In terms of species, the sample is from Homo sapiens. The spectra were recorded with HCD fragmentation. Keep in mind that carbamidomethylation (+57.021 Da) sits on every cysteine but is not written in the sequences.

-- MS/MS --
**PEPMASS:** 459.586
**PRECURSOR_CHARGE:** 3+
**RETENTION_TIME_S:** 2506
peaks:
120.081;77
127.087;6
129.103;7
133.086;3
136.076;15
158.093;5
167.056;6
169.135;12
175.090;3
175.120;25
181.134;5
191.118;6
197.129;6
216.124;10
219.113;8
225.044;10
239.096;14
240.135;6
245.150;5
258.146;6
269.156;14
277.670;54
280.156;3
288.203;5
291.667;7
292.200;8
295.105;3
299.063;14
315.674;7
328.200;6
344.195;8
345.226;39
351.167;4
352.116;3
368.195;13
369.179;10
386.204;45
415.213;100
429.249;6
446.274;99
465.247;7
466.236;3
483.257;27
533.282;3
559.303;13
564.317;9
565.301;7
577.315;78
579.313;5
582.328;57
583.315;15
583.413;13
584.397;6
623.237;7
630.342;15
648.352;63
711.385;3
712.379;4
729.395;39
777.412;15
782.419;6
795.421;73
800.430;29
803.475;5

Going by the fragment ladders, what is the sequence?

Precursor record: m/z 459.586 | charge 3+ | neutral mass 1375.736 Da.

y ions: C-terminus first, starting mass water plus a proton (19.018):
y1 175.120: +156.102 = R
y2 288.203: +113.083 = L/I
y3 345.226: +57.023 = G
y4 446.274: +101.048 = T
y5 577.315: +131.041 = M
y6 648.352: +71.037 = A
y7 795.421: +147.069 = F
How far from the last y ion to MH+? 581.32 = a gap of unknown composition

b ladder, read from the N-terminal end, beginning with a proton (1.007):
b2 258.146: +257.139 = a gap that could be E + K, or R + T
b3 386.204: +128.058 = Q
b4 483.257: +97.053 = P
b5 582.328: +99.071 = V
b6 729.395: +147.067 = F
b7 800.430: +71.035 = A

That gives (257.139 Da)QPVFAMTGLR; these steps do not settle the rest. L is written for L/I.

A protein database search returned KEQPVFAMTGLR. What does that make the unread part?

257.139: KE, 257.138 by calculation
Its calculated mass is 1375.728 Da, and the precursor gives 1375.736.

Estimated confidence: 99%
Peaks accounted for:
120.081	F immonium
158.093	y(1)-NH3
169.135	int PV-CO
175.120	y(1)
191.118	int FA-CO
197.129	int PV
219.113	int FA
240.135	b(2)-H2O
258.146	b(2)
280.156	y(5)-H2O^2
288.203	y(2)
291.667	b(5)^2
315.674	y(6)-H2O^2
328.200	y(3)-NH3
345.226	y(3)
368.195	b(3)-H2O
369.179	b(3)-NH3
386.204	b(3)
429.249	y(4)-NH3
446.274	y(4)
465.247	b(4)-H2O
466.236	b(8)^2
483.257	b(4)
559.303	y(5)-H2O
564.317	b(5)-H2O
565.301	b(5)-NH3
577.315	y(5)
582.328	b(5)
630.342	y(6)-H2O
648.352	y(6)
711.385	b(6)-H2O
729.395	b(6)
777.412	y(7)-H2O
782.419	b(7)-H2O
795.421	y(7)
800.430	b(7)